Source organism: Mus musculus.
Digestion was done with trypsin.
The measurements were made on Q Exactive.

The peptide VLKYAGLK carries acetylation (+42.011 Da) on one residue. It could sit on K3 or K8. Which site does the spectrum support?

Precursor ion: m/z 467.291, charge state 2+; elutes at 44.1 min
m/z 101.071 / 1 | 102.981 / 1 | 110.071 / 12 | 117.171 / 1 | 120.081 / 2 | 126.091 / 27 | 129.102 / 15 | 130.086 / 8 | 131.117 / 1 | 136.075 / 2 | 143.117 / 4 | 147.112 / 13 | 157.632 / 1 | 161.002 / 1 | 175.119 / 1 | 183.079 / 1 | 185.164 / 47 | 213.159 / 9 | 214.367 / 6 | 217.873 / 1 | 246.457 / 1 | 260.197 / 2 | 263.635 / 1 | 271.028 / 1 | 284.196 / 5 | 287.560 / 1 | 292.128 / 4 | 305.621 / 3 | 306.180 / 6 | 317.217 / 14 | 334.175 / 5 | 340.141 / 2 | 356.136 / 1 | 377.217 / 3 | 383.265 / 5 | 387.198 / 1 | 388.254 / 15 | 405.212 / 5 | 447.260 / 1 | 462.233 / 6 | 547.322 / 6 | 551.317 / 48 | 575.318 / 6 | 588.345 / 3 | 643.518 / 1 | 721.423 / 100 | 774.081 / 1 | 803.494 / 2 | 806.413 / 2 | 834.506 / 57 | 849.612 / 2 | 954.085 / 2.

y3 at 317.217, y4 at 388.254 and y5 at 551.317 will fit K3 but will not fit K8. Site: K3. Peptide: VLK(+42.01)YAGLK.

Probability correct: 99%
What each peak is: immonium K(ac)-NH3 at 126.091; y1-H2O at 129.102; y1-NH3 at 130.086; immonium Y at 136.075; immonium K(ac) at 143.117; y1 at 147.112; a2 at 185.164; b2 at 213.159; y2 at 260.197; int(LK(+42.01)) at 284.196; int(YAG) at 292.128; int(K(+42.01)Y-CO) at 306.180; y3 at 317.217; int(K(+42.01)Y) at 334.175; b3 at 383.265; y4 at 388.254; int(K(+42.01)YA) at 405.212; int(LK(+42.01)Y) at 447.260; int(K(+42.01)YAG) at 462.233; y5 at 551.317; y6 at 721.423; y7 at 834.506